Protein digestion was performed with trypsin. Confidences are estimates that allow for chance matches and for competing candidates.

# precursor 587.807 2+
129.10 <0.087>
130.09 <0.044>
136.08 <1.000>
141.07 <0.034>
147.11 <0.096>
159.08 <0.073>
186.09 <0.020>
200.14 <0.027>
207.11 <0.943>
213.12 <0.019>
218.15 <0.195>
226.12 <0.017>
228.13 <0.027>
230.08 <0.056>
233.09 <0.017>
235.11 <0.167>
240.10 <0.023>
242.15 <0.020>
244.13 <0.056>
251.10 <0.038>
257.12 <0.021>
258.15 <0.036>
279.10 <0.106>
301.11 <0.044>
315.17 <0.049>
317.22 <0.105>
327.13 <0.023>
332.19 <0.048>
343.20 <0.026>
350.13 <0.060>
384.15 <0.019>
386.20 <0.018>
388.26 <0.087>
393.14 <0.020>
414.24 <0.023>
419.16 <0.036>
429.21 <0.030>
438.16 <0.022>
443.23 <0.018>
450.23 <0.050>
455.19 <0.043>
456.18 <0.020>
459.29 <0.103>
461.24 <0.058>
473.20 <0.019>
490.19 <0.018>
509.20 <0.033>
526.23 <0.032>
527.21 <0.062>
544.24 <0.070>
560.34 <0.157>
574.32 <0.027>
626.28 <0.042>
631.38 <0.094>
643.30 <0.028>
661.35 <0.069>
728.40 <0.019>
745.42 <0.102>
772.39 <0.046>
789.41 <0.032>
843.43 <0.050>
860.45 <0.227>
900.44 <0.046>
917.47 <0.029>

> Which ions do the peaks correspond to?
147.11 -> y1, 218.15 -> y2, 332.19 -> y3, 461.24 -> y4, 574.32 -> y5, 661.35 -> y6, 789.41 -> y7, 917.47 -> y8, 159.08 -> b2, 258.15 -> b3, 386.20 -> b4, 843.43 -> b8, 129.10 -> y1-H2O, 130.09 -> y1-NH3, 200.14 -> y2-H2O, 315.17 -> y3-NH3, 443.23 -> y4-H2O, 772.39 -> y7-NH3, 900.44 -> y8-NH3, 450.23 -> y8-H2O++, 141.07 -> b2-H2O

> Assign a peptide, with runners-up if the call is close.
{"TGVQQSIENAK": "99%"}

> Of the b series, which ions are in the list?
b2, b3, b4 and b8.

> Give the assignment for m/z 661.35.
What appears at m/z 661.35 is y6, namely the last 6 residues (SIENAK), charge 1+.

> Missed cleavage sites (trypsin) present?
There are none.